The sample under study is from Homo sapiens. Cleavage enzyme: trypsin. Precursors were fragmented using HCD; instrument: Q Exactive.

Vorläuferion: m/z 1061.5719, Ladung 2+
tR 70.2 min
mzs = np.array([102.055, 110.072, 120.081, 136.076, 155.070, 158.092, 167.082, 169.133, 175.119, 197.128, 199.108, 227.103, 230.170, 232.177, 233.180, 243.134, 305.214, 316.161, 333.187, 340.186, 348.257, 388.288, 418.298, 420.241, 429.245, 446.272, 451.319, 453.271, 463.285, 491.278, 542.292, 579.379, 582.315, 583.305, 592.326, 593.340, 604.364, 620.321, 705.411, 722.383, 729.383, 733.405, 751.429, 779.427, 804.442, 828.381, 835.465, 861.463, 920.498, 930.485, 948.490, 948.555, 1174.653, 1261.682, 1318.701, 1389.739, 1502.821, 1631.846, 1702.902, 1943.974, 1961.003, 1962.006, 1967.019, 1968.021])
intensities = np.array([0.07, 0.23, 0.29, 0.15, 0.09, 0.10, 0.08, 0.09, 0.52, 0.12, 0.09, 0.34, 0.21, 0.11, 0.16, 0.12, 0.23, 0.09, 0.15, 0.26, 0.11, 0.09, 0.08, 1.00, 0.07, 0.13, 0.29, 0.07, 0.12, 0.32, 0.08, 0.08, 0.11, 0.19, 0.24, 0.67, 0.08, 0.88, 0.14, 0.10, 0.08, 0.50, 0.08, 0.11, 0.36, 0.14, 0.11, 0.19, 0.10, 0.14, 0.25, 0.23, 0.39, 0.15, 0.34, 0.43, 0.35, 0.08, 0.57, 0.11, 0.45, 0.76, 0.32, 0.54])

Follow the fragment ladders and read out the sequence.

The precursor, m/z 1061.5719 with charge state 2+, has neutral mass 2121.129 Da.

The y ladder begins at 19.018 (water plus a proton) and is read from the C-terminus:
y1 175.119: +156.101 = R
y3 333.187: +158.068 = a gap that may be A + S, or G + T (this step gives no order)
y4 446.272: +113.085 = L/I
y5 593.340: +147.068 = F
y6 722.383: +129.043 = E
y7 835.465: +113.082 = L/I
y8 948.555: +113.090 = L/I
y10 1174.653: +226.098 = a gap that may be E + P (this step gives no order)
y11 1261.682: +87.029 = S
y12 1318.701: +57.019 = G
y13 1389.739: +71.038 = A
y14 1502.821: +113.082 = L/I
y16 1702.902: +200.081 = a gap that may be A + E (this step gives no order)
Spacing between the final y ion and MH+: 419.23 = D with the terminal +304.21

b series, reading in from the N-terminus, initial value a proton (1.007):
b1 420.241: +419.234 = D with the terminal +304.21
b2 491.278: +71.037 = A
b3 620.321: +129.043 = E
b4 733.405: +113.084 = L/I
b5 804.442: +71.037 = A
b6 861.463: +57.021 = G
b7 948.490: +87.027 = S

Sequence with mass gaps: (tmtpro)-DAELAGS[gap 226.098]LLEFL[gap 158.068]R. Mass does not tell L from I, so L stands for either.

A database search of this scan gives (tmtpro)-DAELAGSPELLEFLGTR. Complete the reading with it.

- PE: calculated 226.095, observed 226.098
- GT: calculated 158.069, observed 158.068
The whole peptide comes to 2121.128 Da, against 2121.129 measured.

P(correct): 99%
What each peak is: 420.241 -> b1, 620.321 -> b3, 593.340 -> y5, 1702.902 -> y16, 175.119 -> y1, 733.405 -> b4, 1389.739 -> y13, 1174.653 -> y10, 804.442 -> b5, 1502.821 -> y14, 227.103 -> internal PE, 1318.701 -> y12, 491.278 -> b2, 120.081 -> F immonium, 340.186 -> internal PEL, 948.490 -> b7, 592.326 -> a3, 305.214 -> cleaved tag, 948.555 -> y8, 861.463 -> b6, 1261.682 -> y11, 333.187 -> y3, 705.411 -> a4, 930.485 -> b7-H2O, 446.272 -> y4, 463.285 -> a2, 243.134 -> internal EL, 582.315 -> internal PELLE, 835.465 -> y7, 722.383 -> y6, 158.092 -> y1-NH3, 920.498 -> a7, 199.108 -> internal PE-CO, 316.161 -> y3-NH3, 729.383 -> internal PELLEF, 429.245 -> y4-NH3, 102.055 -> E immonium, 453.271 -> internal PELL